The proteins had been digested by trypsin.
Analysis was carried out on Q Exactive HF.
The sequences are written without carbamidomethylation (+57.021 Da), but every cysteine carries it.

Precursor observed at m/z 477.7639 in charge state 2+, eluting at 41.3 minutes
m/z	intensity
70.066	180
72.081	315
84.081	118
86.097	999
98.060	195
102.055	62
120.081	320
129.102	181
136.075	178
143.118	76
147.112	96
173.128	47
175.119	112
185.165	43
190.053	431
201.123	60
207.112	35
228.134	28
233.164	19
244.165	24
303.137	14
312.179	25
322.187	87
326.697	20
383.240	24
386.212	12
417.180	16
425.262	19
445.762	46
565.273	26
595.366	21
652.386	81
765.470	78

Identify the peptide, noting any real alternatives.
[+42.0106]-M[+15.9949]LGGLLHR [0.99]

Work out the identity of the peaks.
86.097 = imm. L/I, 190.053 = b1, 175.119 = y1, 652.386 = y6, 765.470 = y7, 445.762 = parent-CH4SO++, 228.134 = int(LGG), 312.179 = y2, 383.240 = y7++, 595.366 = y5, 326.697 = y6++, 425.262 = y3, 417.180 = b4, 303.137 = b2

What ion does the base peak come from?
The ion observed at m/z 86.097 is imm. L/I. It represents the immonium ion of leucine or isoleucine.